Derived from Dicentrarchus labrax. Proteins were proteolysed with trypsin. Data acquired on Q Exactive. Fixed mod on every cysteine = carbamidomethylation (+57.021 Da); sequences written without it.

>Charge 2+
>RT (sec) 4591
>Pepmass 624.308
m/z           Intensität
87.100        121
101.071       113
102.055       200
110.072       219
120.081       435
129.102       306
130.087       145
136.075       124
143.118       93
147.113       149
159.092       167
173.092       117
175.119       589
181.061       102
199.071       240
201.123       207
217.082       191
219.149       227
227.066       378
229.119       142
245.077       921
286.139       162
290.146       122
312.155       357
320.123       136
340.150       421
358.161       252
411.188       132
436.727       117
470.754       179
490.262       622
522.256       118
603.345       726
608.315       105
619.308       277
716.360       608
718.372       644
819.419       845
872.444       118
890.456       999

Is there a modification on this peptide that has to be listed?
No reportable modification.

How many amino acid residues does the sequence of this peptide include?
The peptide has 11 residues.

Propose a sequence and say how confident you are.
EDIATDISLDR
Confidence: 0.99
Could also be: none

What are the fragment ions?
* 102.055 = a1
* 173.092 = int(AT)
* 175.119 = y1
* 201.123 = int(IS)
* 217.082 = a2
* 227.066 = b2-H2O
* 229.119 = int(DI)
* 245.077 = b2
* 290.146 = y2
* 340.150 = b3-H2O
* 358.161 = b3
* 411.188 = b4-H2O
* 436.727 = y8-H2O(2+)
* 490.262 = y4
* 603.345 = y5
* 718.372 = y6
* 819.419 = y7
* 872.444 = y8-H2O
* 890.456 = y8

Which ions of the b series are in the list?
b2 and b3.

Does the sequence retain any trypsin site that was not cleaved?
It has none.

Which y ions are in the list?
y1, y2, y4, y5, y6, y7 and y8.